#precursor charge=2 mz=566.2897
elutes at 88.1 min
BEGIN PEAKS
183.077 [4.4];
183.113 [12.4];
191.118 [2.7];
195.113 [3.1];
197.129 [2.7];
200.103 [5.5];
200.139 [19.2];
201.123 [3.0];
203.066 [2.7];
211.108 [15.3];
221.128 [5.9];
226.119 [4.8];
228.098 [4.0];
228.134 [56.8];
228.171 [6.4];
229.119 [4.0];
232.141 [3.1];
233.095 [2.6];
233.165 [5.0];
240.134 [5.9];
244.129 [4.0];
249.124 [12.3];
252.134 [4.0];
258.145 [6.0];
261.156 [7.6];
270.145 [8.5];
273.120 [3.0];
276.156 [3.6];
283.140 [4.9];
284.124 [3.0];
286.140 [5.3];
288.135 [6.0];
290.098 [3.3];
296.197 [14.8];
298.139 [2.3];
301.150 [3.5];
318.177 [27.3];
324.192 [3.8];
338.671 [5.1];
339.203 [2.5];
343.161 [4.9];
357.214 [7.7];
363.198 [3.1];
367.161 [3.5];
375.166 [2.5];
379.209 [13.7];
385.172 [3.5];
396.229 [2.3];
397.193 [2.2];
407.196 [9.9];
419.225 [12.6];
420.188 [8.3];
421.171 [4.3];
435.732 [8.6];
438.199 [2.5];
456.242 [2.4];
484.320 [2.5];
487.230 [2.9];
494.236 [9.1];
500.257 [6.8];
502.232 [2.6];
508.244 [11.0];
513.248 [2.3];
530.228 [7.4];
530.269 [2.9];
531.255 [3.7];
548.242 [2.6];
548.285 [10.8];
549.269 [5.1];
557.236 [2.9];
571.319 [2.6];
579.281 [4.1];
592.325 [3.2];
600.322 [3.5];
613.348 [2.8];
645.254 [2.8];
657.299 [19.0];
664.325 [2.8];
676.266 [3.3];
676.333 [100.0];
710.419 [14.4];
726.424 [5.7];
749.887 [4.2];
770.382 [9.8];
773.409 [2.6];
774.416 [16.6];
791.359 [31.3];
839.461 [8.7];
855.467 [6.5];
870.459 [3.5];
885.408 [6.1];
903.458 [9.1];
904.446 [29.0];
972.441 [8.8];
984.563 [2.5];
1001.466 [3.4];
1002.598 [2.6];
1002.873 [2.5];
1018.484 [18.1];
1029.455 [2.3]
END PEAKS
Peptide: INIDPATMEK
Assignment confidence: 0.99
Elemental formula: C48H82N12O17S; Precursor error: +0.6 ppm; Intensity explained: 45%; Bond coverage: 8 of 9; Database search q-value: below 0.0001; Protein match: Transcriptional regulator (CT1569, Q8KC57); Residues: 295-304; Protein's organism: Chlorobaculum tepidum; Measured neutral mass: 1130.565 Da
Annotation: y2 276.156 | y3 407.196 | y4 508.244 | y5 579.281 | y6 676.333 | y6(2+) 338.671 | y7 791.359 | y8 904.446 | y9 1018.484 | b2 228.134 | b4 456.242 | y2-H2O 258.145 | y9-NH3 1001.466 | b2-NH3 211.108 | b3-NH3 324.192 | a2 200.139 | internal-ID-CO 201.123 | internal-ID 229.119 | internal-TM 233.095 | internal-PAT-H2O 252.134 | internal-PAT 270.145 | internal-DPA 284.124 | internal-NID 343.161 | internal-DPAT 385.172 | internal-PATME 530.228
Apparently also in the isolation window: ASSDLYDFGR (2+, m/z 565.76): y2 232.141 | y3 379.209 | y4 494.236 | y5 657.299 | y6 770.382 | y7 885.408 | y8 972.441

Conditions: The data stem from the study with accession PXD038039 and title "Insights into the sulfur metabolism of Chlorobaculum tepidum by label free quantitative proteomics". In terms of species, the sample is from Chlorobaculum tepidum TLS. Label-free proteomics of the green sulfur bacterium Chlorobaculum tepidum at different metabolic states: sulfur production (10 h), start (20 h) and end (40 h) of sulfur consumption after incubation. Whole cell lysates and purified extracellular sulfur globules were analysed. Sample details: material: whole cell lysate; time: 40 hours post incubation. Proteins were subjected to digestion with trypsin. These are HCD spectra.